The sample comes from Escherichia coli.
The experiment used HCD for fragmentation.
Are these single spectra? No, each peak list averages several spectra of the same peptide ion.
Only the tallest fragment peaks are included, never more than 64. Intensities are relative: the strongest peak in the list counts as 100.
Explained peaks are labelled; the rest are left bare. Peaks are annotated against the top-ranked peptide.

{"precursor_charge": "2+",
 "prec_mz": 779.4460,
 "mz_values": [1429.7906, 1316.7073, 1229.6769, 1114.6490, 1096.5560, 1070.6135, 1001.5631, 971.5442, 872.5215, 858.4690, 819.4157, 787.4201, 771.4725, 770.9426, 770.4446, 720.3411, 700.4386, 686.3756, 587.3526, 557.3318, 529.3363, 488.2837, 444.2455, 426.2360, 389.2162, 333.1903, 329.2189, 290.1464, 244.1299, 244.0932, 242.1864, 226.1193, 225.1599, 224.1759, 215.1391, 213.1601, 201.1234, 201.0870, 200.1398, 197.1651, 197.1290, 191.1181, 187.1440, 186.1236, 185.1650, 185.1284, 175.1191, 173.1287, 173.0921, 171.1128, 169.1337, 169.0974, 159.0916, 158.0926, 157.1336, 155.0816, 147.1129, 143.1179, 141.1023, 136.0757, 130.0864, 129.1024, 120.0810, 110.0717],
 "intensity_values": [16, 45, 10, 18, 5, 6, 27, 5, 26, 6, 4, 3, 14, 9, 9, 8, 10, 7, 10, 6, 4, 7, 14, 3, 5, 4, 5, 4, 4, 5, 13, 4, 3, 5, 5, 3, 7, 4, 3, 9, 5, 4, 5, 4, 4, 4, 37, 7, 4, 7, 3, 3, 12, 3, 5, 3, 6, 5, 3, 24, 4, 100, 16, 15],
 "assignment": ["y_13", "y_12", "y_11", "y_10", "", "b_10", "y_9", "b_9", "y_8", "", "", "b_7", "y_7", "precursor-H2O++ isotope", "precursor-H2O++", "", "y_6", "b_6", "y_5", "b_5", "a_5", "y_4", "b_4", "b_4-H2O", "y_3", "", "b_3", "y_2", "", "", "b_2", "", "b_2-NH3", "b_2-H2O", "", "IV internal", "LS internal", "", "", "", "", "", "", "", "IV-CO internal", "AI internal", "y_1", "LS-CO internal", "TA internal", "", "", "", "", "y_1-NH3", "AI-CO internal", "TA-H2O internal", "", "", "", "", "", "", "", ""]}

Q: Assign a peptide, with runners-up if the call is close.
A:
#1 KLSDLETAIVVVDR (confidence 99%)

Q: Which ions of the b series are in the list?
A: b2, b3, b4, b5, b6, b7, b9 and b10.

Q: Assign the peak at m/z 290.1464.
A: m/z 290.1464 represents y_2, namely the last 2 residues (DR), charge 1+.